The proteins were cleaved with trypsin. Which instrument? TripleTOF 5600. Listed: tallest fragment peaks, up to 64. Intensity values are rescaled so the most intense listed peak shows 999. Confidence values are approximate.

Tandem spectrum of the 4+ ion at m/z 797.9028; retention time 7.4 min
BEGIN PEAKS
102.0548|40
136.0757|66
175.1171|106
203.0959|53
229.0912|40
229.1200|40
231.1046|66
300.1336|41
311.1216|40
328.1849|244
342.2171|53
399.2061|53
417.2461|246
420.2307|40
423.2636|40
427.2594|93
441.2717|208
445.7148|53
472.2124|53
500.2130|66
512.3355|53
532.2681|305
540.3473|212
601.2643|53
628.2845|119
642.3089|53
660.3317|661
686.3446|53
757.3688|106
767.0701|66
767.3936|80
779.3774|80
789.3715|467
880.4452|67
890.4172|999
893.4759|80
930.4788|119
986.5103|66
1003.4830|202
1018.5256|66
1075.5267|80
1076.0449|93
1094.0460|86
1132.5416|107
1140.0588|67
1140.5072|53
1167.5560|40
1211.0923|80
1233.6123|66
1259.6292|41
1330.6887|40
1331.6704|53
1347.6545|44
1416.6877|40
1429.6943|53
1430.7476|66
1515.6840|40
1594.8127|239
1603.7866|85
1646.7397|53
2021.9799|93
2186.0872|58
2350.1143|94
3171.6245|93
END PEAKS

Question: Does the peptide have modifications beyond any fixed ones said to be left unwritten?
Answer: Yes, carbamidomethylation on C16.

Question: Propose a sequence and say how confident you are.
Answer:
1) VDILVNNAAEQYVRPC(cam)ITEITEQDLER (prob. 0.99)

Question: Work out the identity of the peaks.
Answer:
890.4172 → y(7)
660.3317 → y(5)
789.3715 → y(6)
532.2681 → y(4)
417.2461 → y(3)
328.1849 → b(3)
540.3473 → b(5)
441.2717 → b(4)
1132.5416 → y(9)
175.1171 → y(1)
2350.1143 → y(19)
2021.9799 → y(16)
1603.7866 → y(13)
893.4759 → b(9)-NH3
1075.5267 → y(17)^2
1211.0923 → y(20)^2
880.4452 → y(14)^2
1140.0588 → y(18)^2
136.0757 → immonium Y
1233.6123 → y(10)
2186.0872 → b(19)
445.7148 → y(7)^2
601.2643 → int PC(cam)ITE
642.3089 → y(5)-H2O
102.0548 → immonium E
229.0912 → int NN
229.1200 → int DI
423.2636 → b(4)-H2O
1330.6887 → b(12)